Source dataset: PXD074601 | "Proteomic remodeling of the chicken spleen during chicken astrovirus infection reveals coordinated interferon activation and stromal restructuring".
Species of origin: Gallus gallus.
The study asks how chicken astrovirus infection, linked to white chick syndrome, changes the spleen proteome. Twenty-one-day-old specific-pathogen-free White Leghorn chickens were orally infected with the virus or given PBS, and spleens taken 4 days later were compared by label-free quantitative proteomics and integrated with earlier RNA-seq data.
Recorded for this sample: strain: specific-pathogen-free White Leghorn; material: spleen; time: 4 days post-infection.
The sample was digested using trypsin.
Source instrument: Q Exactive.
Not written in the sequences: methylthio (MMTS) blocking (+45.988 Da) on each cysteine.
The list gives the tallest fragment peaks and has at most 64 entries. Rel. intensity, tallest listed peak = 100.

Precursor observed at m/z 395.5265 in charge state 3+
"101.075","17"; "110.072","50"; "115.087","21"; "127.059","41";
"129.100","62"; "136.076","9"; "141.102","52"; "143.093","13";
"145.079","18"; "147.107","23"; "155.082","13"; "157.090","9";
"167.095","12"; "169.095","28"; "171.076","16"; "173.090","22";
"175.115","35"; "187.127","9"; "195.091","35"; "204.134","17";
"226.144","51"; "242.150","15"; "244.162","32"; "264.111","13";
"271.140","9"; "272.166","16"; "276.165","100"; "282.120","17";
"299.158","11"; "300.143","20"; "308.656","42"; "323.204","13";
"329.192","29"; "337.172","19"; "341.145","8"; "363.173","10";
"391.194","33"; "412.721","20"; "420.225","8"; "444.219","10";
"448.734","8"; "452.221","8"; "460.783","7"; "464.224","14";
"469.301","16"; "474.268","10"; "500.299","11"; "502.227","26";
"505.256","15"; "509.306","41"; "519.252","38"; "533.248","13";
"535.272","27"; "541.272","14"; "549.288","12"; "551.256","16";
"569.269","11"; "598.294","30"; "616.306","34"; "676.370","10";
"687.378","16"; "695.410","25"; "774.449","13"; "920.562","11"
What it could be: {"GHSVTSPQDTR": "99%"}
Elemental formula: C47H77N17O19
Bonds covered: 5 of 10
Precursor neutral mass: 1183.558 Da
Order not shown by the fragments: G1-S3, V4-S6, T10-R11
Peak labels: 110.07 imm(H); 167.10 a2+; 264.11 b3-H2O+; 276.17 y2+; 282.12 b3+; 300.14 y5-NH3++; 308.66 y5++; 341.15 PQD internal; 391.19 y3+; 464.22 b5-H2O+; 502.23 y4-NH3+; 519.25 y4+; 541.27 a6+; 551.26 b6-H2O+; 569.27 b6+; 598.29 y5-H2O+; 616.31 y5+